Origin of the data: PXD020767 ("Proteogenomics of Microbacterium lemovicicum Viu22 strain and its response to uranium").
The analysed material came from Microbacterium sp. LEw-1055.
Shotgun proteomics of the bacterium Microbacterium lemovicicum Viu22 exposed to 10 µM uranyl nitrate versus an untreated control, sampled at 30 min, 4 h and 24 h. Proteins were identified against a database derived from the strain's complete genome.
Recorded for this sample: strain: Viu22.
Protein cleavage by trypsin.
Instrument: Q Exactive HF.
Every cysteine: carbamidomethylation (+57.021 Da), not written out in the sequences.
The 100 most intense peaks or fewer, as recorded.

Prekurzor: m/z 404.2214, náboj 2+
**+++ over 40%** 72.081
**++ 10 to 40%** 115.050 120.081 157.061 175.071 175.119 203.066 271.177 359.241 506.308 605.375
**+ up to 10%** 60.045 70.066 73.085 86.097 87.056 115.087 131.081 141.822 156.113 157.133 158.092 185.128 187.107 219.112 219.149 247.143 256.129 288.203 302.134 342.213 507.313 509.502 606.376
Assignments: a1 at 60.045, imm. V at 72.081, imm. V M+1 at 73.085, imm. L/I at 86.097, imm. F at 120.081, internal AL-CO at 157.133, y1-NH3 at 158.092, a2 at 175.071, y1 at 175.119, internal AL at 185.128, b2 at 203.066, internal FA at 219.112, internal VF-CO at 219.149, internal VF at 247.143, y2-NH3 at 271.177, y2 at 288.203, b3 at 302.134, y3-NH3 at 342.213, y3 at 359.241, y4 at 506.308, y4 M+1 at 507.313, y5 at 605.375, y5 M+1 at 606.376
Peptide: SDVFALR 99%
Mods: none
Formula: C36H58N10O11
Share of listed intensity explained: 79%
Bond coverage: 5 of 6
Measured neutral mass: 806.428 Da